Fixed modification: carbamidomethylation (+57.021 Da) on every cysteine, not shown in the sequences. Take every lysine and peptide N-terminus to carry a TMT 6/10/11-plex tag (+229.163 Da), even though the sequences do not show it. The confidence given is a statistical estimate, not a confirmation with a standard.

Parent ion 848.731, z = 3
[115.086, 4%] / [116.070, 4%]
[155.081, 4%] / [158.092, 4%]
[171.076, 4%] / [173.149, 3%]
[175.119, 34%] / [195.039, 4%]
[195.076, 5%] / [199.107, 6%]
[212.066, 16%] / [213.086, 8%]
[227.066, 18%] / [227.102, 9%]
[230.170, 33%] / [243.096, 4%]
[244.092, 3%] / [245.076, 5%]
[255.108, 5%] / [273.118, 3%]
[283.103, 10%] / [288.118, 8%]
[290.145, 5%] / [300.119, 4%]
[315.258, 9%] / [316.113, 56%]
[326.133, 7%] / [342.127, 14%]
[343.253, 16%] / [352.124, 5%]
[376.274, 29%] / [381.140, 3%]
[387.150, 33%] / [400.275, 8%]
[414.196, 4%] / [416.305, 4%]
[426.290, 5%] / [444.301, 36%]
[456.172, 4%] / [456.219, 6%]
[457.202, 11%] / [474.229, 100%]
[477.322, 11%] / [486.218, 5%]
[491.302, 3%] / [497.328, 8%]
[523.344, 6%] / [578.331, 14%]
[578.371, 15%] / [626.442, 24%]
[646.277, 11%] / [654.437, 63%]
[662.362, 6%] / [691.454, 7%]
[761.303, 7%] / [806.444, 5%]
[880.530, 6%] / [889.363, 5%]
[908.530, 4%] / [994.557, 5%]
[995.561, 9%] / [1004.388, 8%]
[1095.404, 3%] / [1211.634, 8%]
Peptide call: LTPLPEDNSMNVDQDGDPSDR - almost certain, 99%
Modifications: only the fixed ones | Monoisotopic mass: 2543.1649 Da | Explained intensity: 61% | Bond coverage: 12 of 20 | Protein match: DNA-dependent protein kinase catalytic subunit (PRKDC, P78527) | Protein's organism: Homo sapiens | Order taken from the database: P3-L4, P5-E6, N8-V12, G16-D17, P18-S19
Peak labels: 474.229 is y4+ | 654.437 is b4+ | 444.301 is b2+ | 175.119 is y1+ | 230.170 is tag ion | 626.442 is a4+ | 227.066 is internal ED-H2O | 343.253 is b1+ | 342.127 is internal PED | 646.277 is y6+ | 457.202 is y4-NH3+ | 995.561 is b7+ | 227.102 is internal PE | 315.258 is a1+ | 1004.388 is y9+ | 213.086 is internal DP | 761.303 is y7+ | 456.219 is y4-H2O+ | 523.344 is b3-H2O+ | 199.107 is internal TP | 880.530 is b6+ | 426.290 is b2-H2O+ | 889.363 is y8+ | 245.076 is internal ED | 290.145 is y2+ | 300.119 is internal DPS | 158.092 is y1-NH3+ | 456.172 is internal PEDN | 416.305 is a2+ | 273.118 is y2-NH3+ | 244.092 is internal DQ

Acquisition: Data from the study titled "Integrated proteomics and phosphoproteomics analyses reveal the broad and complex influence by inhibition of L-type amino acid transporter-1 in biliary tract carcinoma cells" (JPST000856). Sample source (organism): Homo sapiens. Recorded for this sample: strain: KKU-055; material: biliary tract cancer cells; extract: whole proteome. Digestion of the proteins employed trypsin. Data acquired on Q Exactive.